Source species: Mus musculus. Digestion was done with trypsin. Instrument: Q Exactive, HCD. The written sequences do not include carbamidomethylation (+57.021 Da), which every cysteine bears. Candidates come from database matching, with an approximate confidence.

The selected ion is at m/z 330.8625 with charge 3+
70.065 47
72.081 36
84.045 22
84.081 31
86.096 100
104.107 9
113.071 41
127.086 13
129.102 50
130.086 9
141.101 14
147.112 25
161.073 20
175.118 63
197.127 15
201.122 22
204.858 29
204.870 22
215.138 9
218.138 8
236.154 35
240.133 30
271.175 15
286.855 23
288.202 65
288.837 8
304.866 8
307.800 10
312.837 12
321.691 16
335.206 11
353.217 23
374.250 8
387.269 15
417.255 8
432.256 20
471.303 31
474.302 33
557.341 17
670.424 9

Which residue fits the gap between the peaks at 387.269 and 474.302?
The spacing comes out at 87.033. That corresponds to serine (S), residue mass 87.032.

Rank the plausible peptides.
QKIM(ox)SVIR
Confidence: 0.98

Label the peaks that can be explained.
72.081 [imm V] | 84.045 [imm Q-NH3] | 84.081 [imm K-NH3] | 86.096 [imm L/I] | 175.118 [y1] | 240.133 [b2-NH3] | 271.175 [y2-NH3] | 288.202 [y2] | 353.217 [b3-NH3] | 387.269 [y3] | 474.302 [y4] | 557.341 [y5-CH4SO] | 670.424 [y6-CH4SO]

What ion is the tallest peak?
The annotation at m/z 86.096 is imm L/I, which stands for the immonium ion of leucine or isoleucine.

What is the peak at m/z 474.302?
The m/z 474.302 peak is y4, meaning the last 4 residues (SVIR), charge 1+.

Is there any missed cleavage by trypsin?
1 missed: after K2.